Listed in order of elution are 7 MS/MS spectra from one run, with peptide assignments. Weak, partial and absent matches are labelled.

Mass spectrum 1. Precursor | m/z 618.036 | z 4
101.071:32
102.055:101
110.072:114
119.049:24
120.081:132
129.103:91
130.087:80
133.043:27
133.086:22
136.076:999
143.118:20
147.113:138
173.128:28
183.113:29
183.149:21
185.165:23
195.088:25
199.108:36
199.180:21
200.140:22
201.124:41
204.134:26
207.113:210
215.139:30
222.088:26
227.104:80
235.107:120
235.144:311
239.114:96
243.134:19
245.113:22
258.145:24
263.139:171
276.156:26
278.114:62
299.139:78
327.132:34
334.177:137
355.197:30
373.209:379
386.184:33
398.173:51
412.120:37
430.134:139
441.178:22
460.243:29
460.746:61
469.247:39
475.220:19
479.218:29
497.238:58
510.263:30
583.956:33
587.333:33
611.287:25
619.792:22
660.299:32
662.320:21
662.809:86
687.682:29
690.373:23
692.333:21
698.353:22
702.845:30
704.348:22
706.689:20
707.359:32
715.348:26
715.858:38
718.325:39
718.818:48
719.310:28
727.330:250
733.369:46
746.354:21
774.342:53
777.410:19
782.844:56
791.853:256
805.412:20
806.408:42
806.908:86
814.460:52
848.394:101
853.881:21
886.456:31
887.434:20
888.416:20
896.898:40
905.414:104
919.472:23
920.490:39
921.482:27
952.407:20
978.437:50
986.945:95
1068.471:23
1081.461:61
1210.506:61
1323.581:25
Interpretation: VYAYYNLEESC[Carbamidomethyl]TRFYHPEK (high)
Matched intensity: 73%
Marked peaks: 147.11 [y1]; 276.16 [y2]; 373.21 [y3]; 510.26 [y4]; 662.81 [y10^2]; 727.33 [y11^2]; 791.85 [y12^2]; 848.39 [y13^2]; 905.41 [y14^2]; 986.95 [y15^2]; 1068.47 [y16^2]; 263.14 [b2]; 334.18 [b3]; 497.24 [b4]; 660.30 [b5]; 774.34 [b6]; 887.43 [b7]; 129.10 [y1-H2O]; 130.09 [y1-NH3]; 258.15 [y2-H2O]; 355.20 [y3-H2O]; 718.33 [y11-H2O^2]; 718.82 [y11-NH3^2]; 782.84 [y12-H2O^2]; 896.90 [y14-NH3^2]; 978.44 [y15-NH3^2]; 235.14 [a2]; 469.25 [a4]; 746.35 [a6]; 199.11 [int PE-CO]; 207.11 [int YA-CO]; 215.14 [int LE-CO]; 227.10 [int PE]; 235.11 [int YA]; 243.13 [int LE]; 278.11 [int YN]; 299.14 [int YY-CO]; 327.13 [int YY]; 398.17 [int YAY]; 441.18 [int YYN]; 102.06 [Imm-E]; 110.07 [Imm-H]; 120.08 [Imm-F]; 133.04 [Imm-C(cam)]; 136.08 [Imm-Y]

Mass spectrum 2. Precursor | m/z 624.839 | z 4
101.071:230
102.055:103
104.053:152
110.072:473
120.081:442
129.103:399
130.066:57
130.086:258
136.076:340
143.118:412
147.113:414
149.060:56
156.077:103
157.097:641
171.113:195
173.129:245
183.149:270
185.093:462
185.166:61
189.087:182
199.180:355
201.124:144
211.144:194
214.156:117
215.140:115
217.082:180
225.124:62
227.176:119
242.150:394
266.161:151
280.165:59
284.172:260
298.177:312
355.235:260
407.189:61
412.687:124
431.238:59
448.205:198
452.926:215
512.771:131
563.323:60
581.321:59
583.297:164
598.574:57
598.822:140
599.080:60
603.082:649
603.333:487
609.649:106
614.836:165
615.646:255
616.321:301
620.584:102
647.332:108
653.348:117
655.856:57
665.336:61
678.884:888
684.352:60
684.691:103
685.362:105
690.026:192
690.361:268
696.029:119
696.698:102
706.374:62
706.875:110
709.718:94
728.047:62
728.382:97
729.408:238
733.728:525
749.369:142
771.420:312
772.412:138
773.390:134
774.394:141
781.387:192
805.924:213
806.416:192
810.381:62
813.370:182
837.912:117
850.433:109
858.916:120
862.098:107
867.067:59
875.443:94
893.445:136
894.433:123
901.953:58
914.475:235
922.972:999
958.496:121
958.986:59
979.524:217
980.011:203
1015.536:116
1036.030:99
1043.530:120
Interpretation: SPLLQLPHIEEDNLRRVSN[Deamidated]HK (medium); alternatively SPLLQLPHIEEDN[Deamidated]LRRVSNHK (very low)
The doubt is over which residue is modified.
Marked peaks (top candidate): 147.11 [y1]; 284.17 [y2]; 749.37 [y12^2]; 805.92 [y13^2]; 583.30 [y14^3]; 922.97 [y15^2]; 615.65 [y15^3]; 979.52 [y16^2]; 653.35 [y16^3]; 1043.53 [y17^2]; 696.03 [y17^3]; 733.73 [y18^3]; 771.42 [y19^3]; 603.08 [y20^4]; 185.09 [b2]; 298.18 [b3]; 129.10 [y1-H2O]; 130.09 [y1-NH3]; 266.16 [y2-H2O]; 914.48 [y15-NH3^2]; 280.17 [b3-H2O]; 157.10 [a2]; 620.58 [parent-NH3^4]; 355.24 [int LLQ]; 101.07 [Imm-Q]; 102.06 [Imm-E]; 110.07 [Imm-H]; 603.33 [y20^4 13C]

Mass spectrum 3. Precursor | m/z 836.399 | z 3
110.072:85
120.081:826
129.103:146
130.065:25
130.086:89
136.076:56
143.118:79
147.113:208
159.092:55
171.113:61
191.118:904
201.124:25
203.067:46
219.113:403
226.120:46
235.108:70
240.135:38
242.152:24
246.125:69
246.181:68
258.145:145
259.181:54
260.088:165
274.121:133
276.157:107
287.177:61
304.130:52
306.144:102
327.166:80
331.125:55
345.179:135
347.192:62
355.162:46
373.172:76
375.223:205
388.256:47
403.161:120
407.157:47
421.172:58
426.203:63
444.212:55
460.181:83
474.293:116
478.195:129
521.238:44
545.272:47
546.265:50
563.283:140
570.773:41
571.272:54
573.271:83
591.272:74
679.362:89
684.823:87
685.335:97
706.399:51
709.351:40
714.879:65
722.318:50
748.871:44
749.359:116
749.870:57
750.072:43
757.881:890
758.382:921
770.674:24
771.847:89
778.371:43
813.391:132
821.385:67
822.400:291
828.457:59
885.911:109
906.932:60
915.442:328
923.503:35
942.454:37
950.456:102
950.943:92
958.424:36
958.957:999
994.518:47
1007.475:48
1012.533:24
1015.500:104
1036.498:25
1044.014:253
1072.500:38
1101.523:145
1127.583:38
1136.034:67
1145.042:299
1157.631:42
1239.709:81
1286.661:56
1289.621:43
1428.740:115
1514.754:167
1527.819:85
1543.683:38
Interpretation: AFSDGISWEPQC[Carbamidomethyl]NTRFHVVEK (high)
Matched intensity: 76%
Marked peaks: 147.11 [y1]; 276.16 [y2]; 375.22 [y3]; 474.29 [y4]; 709.35 [y11^2]; 1514.75 [y12]; 757.88 [y12^2]; 822.40 [y13^2]; 915.44 [y14^2]; 958.96 [y15^2]; 1015.50 [y16^2]; 1044.01 [y17^2]; 1101.52 [y18^2]; 1145.04 [y19^2]; 219.11 [b2]; 306.14 [b3]; 421.17 [b4]; 478.20 [b5]; 591.27 [b6]; 129.10 [y1-H2O]; 130.09 [y1-NH3]; 258.15 [y2-H2O]; 748.87 [y12-H2O^2]; 813.39 [y13-H2O^2]; 906.93 [y14-NH3^2]; 1136.03 [y19-H2O^2]; 403.16 [b4-H2O]; 460.18 [b5-H2O]; 573.27 [b6-H2O]; 191.12 [a2]; 563.28 [a6]; 143.12 [int GI-CO]; 171.11 [int GI]; 201.12 [int IS]; 203.07 [int SD]; 226.12 [int PQ]; 235.11 [int FS]; 246.13 [int SW-CO]; 260.09 [int SDG]; 274.12 [int SW]; 355.16 [int EPQ]; 373.17 [int SDGI]; 407.16 [int FSDG]; 110.07 [Imm-H]; 120.08 [Imm-F]; 159.09 [Imm-W]; 758.38 [y12^2 13C]

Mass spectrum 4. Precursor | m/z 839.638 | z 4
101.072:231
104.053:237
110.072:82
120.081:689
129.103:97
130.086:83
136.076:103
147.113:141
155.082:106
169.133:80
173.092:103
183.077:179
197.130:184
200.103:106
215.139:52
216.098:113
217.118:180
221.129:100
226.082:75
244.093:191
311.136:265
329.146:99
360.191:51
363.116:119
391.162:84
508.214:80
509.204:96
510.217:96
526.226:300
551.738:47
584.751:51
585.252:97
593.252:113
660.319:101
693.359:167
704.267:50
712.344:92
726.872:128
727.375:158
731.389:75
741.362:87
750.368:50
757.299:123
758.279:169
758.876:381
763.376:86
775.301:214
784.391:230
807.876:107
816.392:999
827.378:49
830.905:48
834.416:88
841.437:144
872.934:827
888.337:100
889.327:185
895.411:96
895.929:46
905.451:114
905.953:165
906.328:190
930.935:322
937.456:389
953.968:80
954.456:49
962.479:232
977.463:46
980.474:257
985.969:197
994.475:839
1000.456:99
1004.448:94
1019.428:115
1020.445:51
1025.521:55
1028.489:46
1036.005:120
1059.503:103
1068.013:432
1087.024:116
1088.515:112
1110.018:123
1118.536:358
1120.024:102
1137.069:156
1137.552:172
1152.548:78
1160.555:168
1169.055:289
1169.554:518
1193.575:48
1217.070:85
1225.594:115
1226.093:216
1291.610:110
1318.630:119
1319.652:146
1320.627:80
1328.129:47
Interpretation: EAQNTC[Carbamidomethyl]AMLTTFNEIDMSNIQEM[Oxidation]RARHK (fairly high)
Matched intensity: 70%
Marked peaks: 147.11 [y1]; 693.36 [y11^2]; 758.88 [y12^2]; 816.39 [y13^2]; 872.93 [y14^2]; 937.46 [y15^2]; 994.48 [y16^2]; 1068.01 [y17^2]; 712.34 [y17^3]; 1118.54 [y18^2]; 1169.06 [y19^2]; 1225.59 [y20^2]; 329.15 [b3]; 704.27 [b6]; 775.30 [b7]; 1019.43 [b9]; 129.10 [y1-H2O]; 130.09 [y1-NH3]; 750.37 [y12-NH3^2]; 784.39 [y13-CH4SO^2]; 807.88 [y13-NH3^2]; 905.45 [y15-CH4SO^2]; 962.48 [y16-CH4SO^2]; 985.97 [y16-NH3^2]; 1036.01 [y17-CH4SO^2]; 1059.50 [y17-NH3^2]; 1110.02 [y18-NH3^2]; 1160.56 [y19-NH3^2]; 183.08 [b2-H2O]; 311.14 [b3-H2O]; 526.23 [b5-H2O]; 757.30 [b7-H2O]; 758.28 [b7-NH3]; 888.34 [b8-H2O]; 889.33 [b8-NH3]; 173.09 [a2]; 197.13 [int LT-H2O]; 200.10 [int AQ]; 215.14 [int LT]; 216.10 [int NT]; 226.08 [int NE-H2O]; 244.09 [int NE]; 363.12 [int C[Carbamidomethyl]AM]; 391.16 [int FNE]; 101.07 [Imm-Q]; 104.05 [Imm-M]; 110.07 [Imm-H]; 120.08 [Imm-F]; 905.95 [y15-CH4SO^2 13C]; 1169.55 [y19^2 13C]; 1226.09 [y20^2 13C]

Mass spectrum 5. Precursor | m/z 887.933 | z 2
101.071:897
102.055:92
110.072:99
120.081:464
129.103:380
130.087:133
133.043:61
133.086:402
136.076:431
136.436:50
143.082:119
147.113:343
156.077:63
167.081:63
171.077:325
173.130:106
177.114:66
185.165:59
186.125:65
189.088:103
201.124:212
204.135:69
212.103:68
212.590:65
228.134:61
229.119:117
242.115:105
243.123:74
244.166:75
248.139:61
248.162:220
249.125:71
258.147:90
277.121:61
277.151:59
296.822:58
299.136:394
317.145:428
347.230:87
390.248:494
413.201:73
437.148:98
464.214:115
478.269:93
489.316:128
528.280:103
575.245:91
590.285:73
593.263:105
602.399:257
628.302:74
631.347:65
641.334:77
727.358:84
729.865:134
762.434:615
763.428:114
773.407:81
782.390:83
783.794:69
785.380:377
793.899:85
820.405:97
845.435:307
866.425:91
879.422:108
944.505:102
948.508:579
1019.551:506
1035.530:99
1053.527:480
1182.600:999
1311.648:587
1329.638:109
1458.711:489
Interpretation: STQFEYAWC[Carbamidomethyl]LVRSK (high)
Matched intensity: 67%
Marked peaks: 147.11 [y1]; 390.25 [y3]; 489.32 [y4]; 602.40 [y5]; 762.43 [y6]; 948.51 [y7]; 1019.55 [y8]; 1182.60 [y9]; 1311.65 [y10]; 1458.71 [y11]; 729.87 [y11^2]; 793.90 [y12^2]; 189.09 [b2]; 317.15 [b3]; 464.21 [b4]; 593.26 [b5]; 129.10 [y1-H2O]; 130.09 [y1-NH3]; 785.38 [y12-NH3^2]; 171.08 [b2-H2O]; 299.14 [b3-H2O]; 575.25 [b5-H2O]; 879.42 [parent-NH3^2]; 249.13 [int FE-CO]; 277.12 [int FE]; 101.07 [Imm-Q]; 102.06 [Imm-E]; 120.08 [Imm-F]; 133.04 [Imm-C(cam)]; 136.08 [Imm-Y]

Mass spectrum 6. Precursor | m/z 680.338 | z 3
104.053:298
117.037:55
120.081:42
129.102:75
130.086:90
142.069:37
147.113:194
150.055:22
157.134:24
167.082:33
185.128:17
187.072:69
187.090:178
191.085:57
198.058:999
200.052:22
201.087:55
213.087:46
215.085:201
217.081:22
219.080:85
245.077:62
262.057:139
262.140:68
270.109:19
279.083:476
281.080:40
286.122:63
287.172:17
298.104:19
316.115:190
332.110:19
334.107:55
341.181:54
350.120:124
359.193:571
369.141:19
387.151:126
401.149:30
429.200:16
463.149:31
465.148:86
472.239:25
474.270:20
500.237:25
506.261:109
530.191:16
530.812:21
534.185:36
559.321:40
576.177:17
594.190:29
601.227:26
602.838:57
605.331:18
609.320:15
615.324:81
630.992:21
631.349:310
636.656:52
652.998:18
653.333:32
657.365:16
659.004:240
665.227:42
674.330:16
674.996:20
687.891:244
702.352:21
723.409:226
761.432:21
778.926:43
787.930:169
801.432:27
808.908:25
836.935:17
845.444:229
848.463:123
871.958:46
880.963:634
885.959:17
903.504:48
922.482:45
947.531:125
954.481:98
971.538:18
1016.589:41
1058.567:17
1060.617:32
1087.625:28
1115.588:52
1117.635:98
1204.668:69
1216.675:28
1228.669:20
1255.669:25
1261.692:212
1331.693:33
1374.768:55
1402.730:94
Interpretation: MM[Oxidation]ADEALGSGLVSRVFPDK (fairly high)
Matched intensity: 74%
Marked peaks: 147.11 [y1]; 262.14 [y2]; 359.19 [y3]; 506.26 [y4]; 605.33 [y5]; 761.43 [y6]; 848.46 [y7]; 947.53 [y8]; 474.27 [y8^2]; 1060.62 [y9]; 530.81 [y9^2]; 1117.64 [y10]; 559.32 [y10^2]; 1204.67 [y11]; 602.84 [y11^2]; 1261.69 [y12]; 631.35 [y12^2]; 1374.77 [y13]; 687.89 [y13^2]; 723.41 [y14^2]; 787.93 [y15^2]; 845.44 [y16^2]; 880.96 [y17^2]; 954.48 [y18^2]; 636.66 [y18^3]; 279.08 [b2]; 350.12 [b3]; 465.15 [b4]; 594.19 [b5]; 665.23 [b6]; 129.10 [y1-H2O]; 130.09 [y1-NH3]; 341.18 [y3-H2O]; 778.93 [y15-H2O^2]; 836.94 [y16-NH3^2]; 871.96 [y17-H2O^2]; 922.48 [y18-CH4SO^2]; 215.09 [b2-CH4SO]; 286.12 [b3-CH4SO]; 332.11 [b3-H2O]; 401.15 [b4-CH4SO]; 530.19 [b5-CH4SO]; 576.18 [b5-H2O]; 601.23 [b6-CH4SO]; 659.00 [parent-CH4SO^3]; 674.33 [parent-H2O^3]; 157.13 [int AL-CO]; 185.13 [int AL]; 187.07 [int AD]; 191.09 [int M[Oxidation]A-CO]; 201.09 [int EA]; 213.09 [int PD]; 217.08 [int DE-CO]; 219.08 [int M[Oxidation]A]; 245.08 [int DE]; 298.10 [int ADE-H2O]; 316.12 [int ADE]; 334.11 [int M[Oxidation]AD]; 387.15 [int ADEA]; 429.20 [int DEAL]; 463.15 [int M[Oxidation]ADE]; 104.05 [Imm-M]; 120.08 [Imm-F]

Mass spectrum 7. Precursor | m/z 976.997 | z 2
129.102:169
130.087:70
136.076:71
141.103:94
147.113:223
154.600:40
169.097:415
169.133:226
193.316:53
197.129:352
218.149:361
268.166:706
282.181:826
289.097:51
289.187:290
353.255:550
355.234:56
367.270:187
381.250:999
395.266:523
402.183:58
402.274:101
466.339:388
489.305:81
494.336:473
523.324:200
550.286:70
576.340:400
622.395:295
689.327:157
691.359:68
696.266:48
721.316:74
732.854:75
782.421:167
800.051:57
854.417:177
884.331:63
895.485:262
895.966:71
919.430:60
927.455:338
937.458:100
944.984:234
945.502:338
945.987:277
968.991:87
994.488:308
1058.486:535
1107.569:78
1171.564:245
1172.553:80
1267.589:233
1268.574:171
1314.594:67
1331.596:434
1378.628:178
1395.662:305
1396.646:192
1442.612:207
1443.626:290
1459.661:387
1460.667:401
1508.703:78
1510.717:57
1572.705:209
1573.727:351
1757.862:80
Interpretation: VPALIQC[Carbamidomethyl]LGM[Oxidation]YDSSLAAK (high)
Matched intensity: 77%
Marked peaks: 147.11 [y1]; 218.15 [y2]; 289.19 [y3]; 402.27 [y4]; 489.31 [y5]; 576.34 [y6]; 691.36 [y7]; 854.42 [y8]; 1058.49 [y10]; 1171.56 [y11]; 1331.60 [y12]; 1459.66 [y13]; 927.46 [y17^2]; 197.13 [b2]; 268.17 [b3]; 381.25 [b4]; 494.34 [b5]; 622.40 [b6]; 782.42 [b7]; 129.10 [y1-H2O]; 130.09 [y1-NH3]; 937.46 [y9-CH4SO]; 994.49 [y10-CH4SO]; 1107.57 [y11-CH4SO]; 1314.59 [y12-NH3]; 1395.66 [y13-CH4SO]; 1442.61 [y13-NH3]; 721.32 [y13-H2O^2]; 169.13 [a2]; 353.26 [a4]; 466.34 [a5]; 141.10 [int PA-CO]; 169.10 [int PA]; 282.18 [int PAL]; 289.10 [int QC[Carbamidomethyl]]; 355.23 [int LIQ]; 395.27 [int PALI]; 402.18 [int IQC[Carbamidomethyl]]; 523.32 [int PALIQ]; 136.08 [Imm-Y]; 1443.63 [y13-NH3 13C]; 1460.67 [y13 13C]

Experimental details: The sample is from Homo sapiens. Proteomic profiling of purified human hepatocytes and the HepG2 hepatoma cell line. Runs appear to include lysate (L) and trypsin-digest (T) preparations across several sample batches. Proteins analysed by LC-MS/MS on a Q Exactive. Recorded for this sample: method: Q Exactive, LC-MS/MS. Digestion enzyme: trypsin. How were the ions fragmented? By HCD.